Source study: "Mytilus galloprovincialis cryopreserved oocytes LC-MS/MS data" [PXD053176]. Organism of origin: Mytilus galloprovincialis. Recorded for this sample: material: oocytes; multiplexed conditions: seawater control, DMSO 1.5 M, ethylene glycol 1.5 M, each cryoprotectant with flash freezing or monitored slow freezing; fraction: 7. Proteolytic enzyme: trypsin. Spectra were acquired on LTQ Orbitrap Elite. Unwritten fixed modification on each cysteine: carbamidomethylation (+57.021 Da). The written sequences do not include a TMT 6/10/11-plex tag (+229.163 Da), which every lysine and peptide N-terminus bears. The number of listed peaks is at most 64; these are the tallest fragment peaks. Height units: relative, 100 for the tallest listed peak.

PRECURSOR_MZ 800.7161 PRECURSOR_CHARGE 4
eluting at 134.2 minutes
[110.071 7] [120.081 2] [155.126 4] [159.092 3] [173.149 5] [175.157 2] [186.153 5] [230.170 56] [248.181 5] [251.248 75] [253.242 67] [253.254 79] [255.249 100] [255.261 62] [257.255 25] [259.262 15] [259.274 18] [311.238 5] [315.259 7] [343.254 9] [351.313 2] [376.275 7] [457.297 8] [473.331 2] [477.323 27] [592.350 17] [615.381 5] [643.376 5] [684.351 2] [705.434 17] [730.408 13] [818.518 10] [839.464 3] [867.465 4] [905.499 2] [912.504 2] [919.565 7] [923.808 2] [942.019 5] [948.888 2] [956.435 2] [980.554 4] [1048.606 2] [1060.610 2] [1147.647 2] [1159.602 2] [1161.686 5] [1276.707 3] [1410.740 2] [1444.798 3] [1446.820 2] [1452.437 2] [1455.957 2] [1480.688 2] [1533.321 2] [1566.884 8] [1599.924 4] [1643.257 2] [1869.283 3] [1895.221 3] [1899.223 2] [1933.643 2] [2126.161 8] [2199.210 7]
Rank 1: INWSHLNKDKDLETIIDTK
ID confidence: very high
Modifications: only the fixed ones
Calculated monoisotopic mass: 3198.8424 Da
Precursor error: -2.2 ppm
Bond coverage: 16 of 18
Protein: Vitellogenin domain-containing protein (MGAL_10B068583, A0A8B6DJL7)
Taxon: Mytilus galloprovincialis
Observed mass: 3198.835 Da
Order taken from the database: N7-D9
Fragment ions: 110.071 Imm-H; 159.092 Imm-W; 230.170 cleaved tag; 315.259 a1; 343.254 b1; 376.275 y1; 457.297 b2; 477.323 y2; 592.350 y3; 615.381 a3; 643.376 b3; 705.434 y4; 730.408 b4; 818.518 y5; 867.465 b5; 919.565 y6; 980.554 b6; 1048.606 y7; 1161.686 y8; 1276.707 y9; 1566.884 b9